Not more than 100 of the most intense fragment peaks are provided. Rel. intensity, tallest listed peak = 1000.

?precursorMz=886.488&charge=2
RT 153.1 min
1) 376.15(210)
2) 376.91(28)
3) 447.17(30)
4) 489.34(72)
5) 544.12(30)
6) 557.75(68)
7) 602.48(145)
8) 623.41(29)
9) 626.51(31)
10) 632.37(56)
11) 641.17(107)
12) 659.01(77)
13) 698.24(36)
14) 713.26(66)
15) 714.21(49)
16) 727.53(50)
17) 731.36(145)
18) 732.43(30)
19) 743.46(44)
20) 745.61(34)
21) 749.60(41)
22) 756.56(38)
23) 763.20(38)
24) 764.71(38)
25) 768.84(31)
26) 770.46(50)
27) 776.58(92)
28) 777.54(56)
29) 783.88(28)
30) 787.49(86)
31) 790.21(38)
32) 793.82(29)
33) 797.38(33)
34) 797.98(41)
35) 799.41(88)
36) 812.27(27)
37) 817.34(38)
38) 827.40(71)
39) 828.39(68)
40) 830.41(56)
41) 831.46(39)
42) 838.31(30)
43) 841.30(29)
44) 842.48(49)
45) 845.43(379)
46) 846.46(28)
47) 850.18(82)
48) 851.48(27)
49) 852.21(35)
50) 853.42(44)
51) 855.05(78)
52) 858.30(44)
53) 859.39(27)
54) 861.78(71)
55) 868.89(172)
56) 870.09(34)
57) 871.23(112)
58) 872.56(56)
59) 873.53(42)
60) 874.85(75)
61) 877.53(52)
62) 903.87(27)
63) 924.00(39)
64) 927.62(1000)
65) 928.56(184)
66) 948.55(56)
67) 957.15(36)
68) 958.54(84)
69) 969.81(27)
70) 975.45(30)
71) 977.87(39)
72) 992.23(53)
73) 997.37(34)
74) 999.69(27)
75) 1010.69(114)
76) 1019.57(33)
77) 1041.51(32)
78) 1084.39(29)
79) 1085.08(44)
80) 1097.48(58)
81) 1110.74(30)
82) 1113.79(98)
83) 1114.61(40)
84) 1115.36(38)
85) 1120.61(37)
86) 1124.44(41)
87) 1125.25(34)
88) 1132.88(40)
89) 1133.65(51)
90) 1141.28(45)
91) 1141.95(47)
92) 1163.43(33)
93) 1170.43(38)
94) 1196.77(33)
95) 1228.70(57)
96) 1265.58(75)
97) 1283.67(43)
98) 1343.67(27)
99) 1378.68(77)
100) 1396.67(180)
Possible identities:
1. SLDLDDWPVELIK[TMT6plex] (near certain, 99%)
Modified residues: a TMT 6/10/11-plex tag on K13 | Formula: C79[13C]4H131N16[15N]O25 | Calculated monoisotopic mass: 1770.9607 Da | Share of listed intensity explained: 46% | Cleavages seen: 9 of 12 | Protein: Arf-GAP with GTPase, ANK repeat and PH domain-containing protein 1 (AGAP1, Q9UPQ3) | Position in protein: 663-675 | Precursor neutral mass: 1770.961 Da | Order taken from the database: S1-L4
Peak labels: 376.15 -> y1 | 489.34 -> y2 | 544.12 -> b5 | 602.48 -> y3 | 641.17 -> b6-H2O | 731.36 -> y4 | 732.43 -> y4 13C | 827.40 -> b7-H2O | 830.41 -> y5 | 845.43 -> b7 | 846.46 -> b7 13C | 927.62 -> y6 | 928.56 -> y6 13C | 1041.51 -> b9 | 1113.79 -> y7 | 1114.61 -> y7 13C | 1170.43 -> b10 | 1228.70 -> y8 | 1265.58 -> b11-H2O | 1283.67 -> b11 | 1343.67 -> y9 | 1378.68 -> b12-H2O | 1396.67 -> b12

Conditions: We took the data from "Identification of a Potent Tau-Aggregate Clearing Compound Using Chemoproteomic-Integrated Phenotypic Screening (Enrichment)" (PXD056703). The sample analysed here came from Homo sapiens. Sample conditions: strain: SH-SY5Y; material: cell lysate; extract: streptavidin enrichment of probe-labelled proteins. The proteins underwent trypsin digestion. The spectra come from Orbitrap Fusion Lumos, and fragmentation was by CID. MS2 resolution: low (0.5 m/z tolerance).